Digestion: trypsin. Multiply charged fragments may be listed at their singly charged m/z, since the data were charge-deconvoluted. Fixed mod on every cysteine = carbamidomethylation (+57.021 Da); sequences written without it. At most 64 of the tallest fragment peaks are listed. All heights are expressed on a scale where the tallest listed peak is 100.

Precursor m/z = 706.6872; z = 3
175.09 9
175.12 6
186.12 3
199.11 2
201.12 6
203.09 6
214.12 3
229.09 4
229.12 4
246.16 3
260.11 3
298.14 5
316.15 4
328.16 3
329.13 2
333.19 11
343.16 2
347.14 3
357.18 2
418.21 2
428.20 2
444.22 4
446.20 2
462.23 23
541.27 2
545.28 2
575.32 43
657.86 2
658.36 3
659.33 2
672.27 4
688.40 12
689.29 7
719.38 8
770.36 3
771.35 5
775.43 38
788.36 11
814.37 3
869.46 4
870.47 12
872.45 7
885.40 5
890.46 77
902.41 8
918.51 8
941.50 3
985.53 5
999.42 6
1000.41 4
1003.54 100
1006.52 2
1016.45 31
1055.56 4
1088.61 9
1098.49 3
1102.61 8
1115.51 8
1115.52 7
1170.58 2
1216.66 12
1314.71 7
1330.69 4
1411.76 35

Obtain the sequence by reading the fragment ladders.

The precursor, m/z 706.6872 with charge state 3+, has neutral mass 2117.040 Da.

Reading the y ions from the C-terminus, with water plus a proton (19.018) as the start:
y1 175.12: +156.10 = R
y2 246.16: +71.04 = A
y3 333.19: +87.03 = S
y4 462.23: +129.04 = E
y5 575.32: +113.09 = L/I
y6 688.40: +113.08 = L/I
y7 775.43: +87.03 = S
y8 890.46: +115.03 = D
y9 1003.54: +113.08 = L/I
y10 1102.61: +99.07 = V
y11 1216.66: +114.05 = N
y12 1330.69: +114.03 = N
Whole peptide (MH+) minus the last y ion: 787.36 = a gap that this step does not resolve

b ions read from the N-terminal end; the starting point is a proton (1.007):
b2 203.09: +202.08 = a gap, perhaps A + M, or T + T
b3 260.11: +57.02 = G
b4 347.14: +87.03 = S
b5 446.20: +99.06 = V
b7 689.29: +243.09 = a gap, perhaps D + Q, or E + N, or G + W
b8 788.36: +99.07 = V
b9 902.41: +114.05 = N
b10 1016.45: +114.04 = N
b11 1115.52: +99.07 = V

Together the steps give [gap 202.08]GSV[gap 243.09]VNNVLDSLLESAR, with each open stretch written as its mass. L = Leu or Ile.

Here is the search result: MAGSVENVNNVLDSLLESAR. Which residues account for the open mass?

The gap of 202.08 is MA, calculated 202.078.
The gap of 243.09 is EN, calculated 243.086.
The whole peptide comes to 2117.042 Da, against 2117.040 measured.

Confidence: high, 99%
What each peak is:
  175.12 y1
  246.16 y2
  333.19 y3
  462.23 y4
  575.32 y5
  688.40 y6
  775.43 y7
  890.46 y8
  1003.54 y9
  1102.61 y10
  1216.66 y11
  1330.69 y12
  203.09 b2
  260.11 b3
  347.14 b4
  446.20 b5
  689.29 b7
  788.36 b8
  902.41 b9
  1016.45 b10
  1115.52 b11
  444.22 y4-H2O
  872.45 y8-H2O
  985.53 y9-H2O
  1411.76 y13-H2O
  329.13 b4-H2O
  428.20 b5-H2O
  672.27 b7-NH3
  999.42 b10-NH3
  1098.49 b11-NH3
  175.09 a2
  418.21 a5
  186.12 internal NV-CO
  201.12 internal SL
  214.12 internal NV
  229.09 internal NN
  229.12 internal VE
  298.14 internal SVE-H2O
  316.15 internal SVE
  328.16 internal NVN
  343.16 internal VEN